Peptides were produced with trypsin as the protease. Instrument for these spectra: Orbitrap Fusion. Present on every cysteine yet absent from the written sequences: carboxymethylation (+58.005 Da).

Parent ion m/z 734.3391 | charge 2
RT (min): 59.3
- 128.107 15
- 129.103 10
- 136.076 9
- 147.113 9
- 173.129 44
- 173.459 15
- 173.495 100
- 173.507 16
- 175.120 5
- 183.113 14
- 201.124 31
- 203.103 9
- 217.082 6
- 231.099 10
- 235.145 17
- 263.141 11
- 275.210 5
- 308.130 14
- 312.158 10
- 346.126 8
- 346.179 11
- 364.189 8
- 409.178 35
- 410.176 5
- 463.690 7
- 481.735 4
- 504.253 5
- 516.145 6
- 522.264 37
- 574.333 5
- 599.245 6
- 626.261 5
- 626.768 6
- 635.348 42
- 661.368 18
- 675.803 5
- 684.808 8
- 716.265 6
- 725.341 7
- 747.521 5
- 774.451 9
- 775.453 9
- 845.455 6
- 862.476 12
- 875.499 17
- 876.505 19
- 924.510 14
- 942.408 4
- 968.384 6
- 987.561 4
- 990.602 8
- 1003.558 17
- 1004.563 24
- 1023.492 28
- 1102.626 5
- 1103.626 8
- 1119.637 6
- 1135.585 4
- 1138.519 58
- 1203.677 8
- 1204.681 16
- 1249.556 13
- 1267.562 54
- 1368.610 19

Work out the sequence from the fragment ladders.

Neutral precursor mass: 1466.664 Da, from m/z 734.3391 at charge 2+.

Beginning at water plus a proton (19.018), read the y ions from the C-terminus:
y1 147.113: +128.095 = K
y2 308.130: +161.017 = C(+58.01)
y3 409.178: +101.048 = T
y4 522.264: +113.086 = L/I
y5 635.348: +113.084 = L/I
y7 862.476: +227.128 = a gap consistent with A + R, or L/I + N, or Q + V
y8 1023.492: +161.016 = C(+58.01)
y9 1138.519: +115.027 = D
y10 1267.562: +129.043 = E
y11 1368.610: +101.048 = T
From the final y ion to the full peptide (MH+): 99.06 = V

Reading, N- to C-terminus: VTEDC{227.128}LLTCK (unresolved stretches are given as masses). L stands for leucine or isoleucine, which have the same mass.

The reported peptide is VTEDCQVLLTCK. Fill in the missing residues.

The gap of 227.128 is QV, calculated 227.127.
Total: 1466.663 Da calculated, 1466.664 Da from the precursor.

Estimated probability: 0.99
Assigned peaks: 129.103 is y1-18, 147.113 is y1, 173.129 is a2, 183.113 is b2-18, 201.124 is b2, 203.103 is int TE-28, 231.099 is int TE, 308.130 is y2, 312.158 is b3-18, 346.126 is int TED, 409.178 is y3, 504.253 is y4-18, 522.264 is y4, 635.348 is y5, 675.803 is y11-18^2, 684.808 is y11^2, 716.265 is b6-18, 725.341 is p-18^2, 845.455 is y7-17, 862.476 is y7, 1023.492 is y8, 1138.519 is y9, 1249.556 is y10-18, 1267.562 is y10, 1368.610 is y11
Probably mixed in: YVTVQTISGTGALR [z=2] - 175.120 is y1, 263.141 is b2, 364.189 is b3, 574.333 is y6, 661.368 is y7, 774.451 is y8, 875.499 is y9, 1003.558 is y10, 1102.626 is y11, 1203.677 is y12